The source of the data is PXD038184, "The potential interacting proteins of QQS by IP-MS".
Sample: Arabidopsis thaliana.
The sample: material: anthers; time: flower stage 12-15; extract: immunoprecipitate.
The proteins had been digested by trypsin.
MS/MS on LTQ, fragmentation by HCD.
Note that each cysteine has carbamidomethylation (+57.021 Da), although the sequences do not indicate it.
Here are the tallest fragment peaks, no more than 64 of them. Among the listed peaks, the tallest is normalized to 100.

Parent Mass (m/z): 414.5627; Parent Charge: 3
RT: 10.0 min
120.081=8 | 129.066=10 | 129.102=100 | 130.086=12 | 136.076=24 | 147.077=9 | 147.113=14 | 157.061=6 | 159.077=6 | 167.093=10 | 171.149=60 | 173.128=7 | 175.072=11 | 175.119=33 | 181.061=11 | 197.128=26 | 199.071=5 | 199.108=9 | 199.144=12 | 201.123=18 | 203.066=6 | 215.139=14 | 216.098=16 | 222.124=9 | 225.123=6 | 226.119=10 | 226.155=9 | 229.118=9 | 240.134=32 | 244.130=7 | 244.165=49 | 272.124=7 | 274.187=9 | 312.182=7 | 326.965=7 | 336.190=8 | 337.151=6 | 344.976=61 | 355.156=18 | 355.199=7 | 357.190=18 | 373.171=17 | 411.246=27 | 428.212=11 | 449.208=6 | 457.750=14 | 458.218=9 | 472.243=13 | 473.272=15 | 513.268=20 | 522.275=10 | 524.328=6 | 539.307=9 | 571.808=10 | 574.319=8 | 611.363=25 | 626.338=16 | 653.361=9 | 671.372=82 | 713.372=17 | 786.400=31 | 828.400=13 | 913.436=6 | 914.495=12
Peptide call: VVEKDPTTQPK
ID confidence: almost certain, 99%
Formula: C54H92N14O19 | Bond coverage: 9 of 10 | Measured neutral mass: 1240.666 Da
Matched peaks: y1-H2O = 129.10, y1-NH3 = 130.09, y1 = 147.11, a2 = 171.15, b2 = 199.14, y2-H2O = 226.16, y2 = 244.17, y6^2 = 336.19, y3-NH3 = 355.20, int(EKD) = 373.17, int(PTTQ) = 428.21, y8^2 = 457.75, int(VEKD) = 472.24, y4 = 473.27, y9-H2O^2 = 513.27, y9^2 = 522.28, y10^2 = 571.81, y5 = 574.32, y6-H2O = 653.36, y6 = 671.37, y7 = 786.40, y8 = 914.50
Another precursor seems to contribute: ELSSDSSQHVR/3 at m/z 415.53, with y1 = 175.12, y2 = 274.19, y3 = 411.25, y4 = 539.31, y5 = 626.34, y6 = 713.37, y7 = 828.40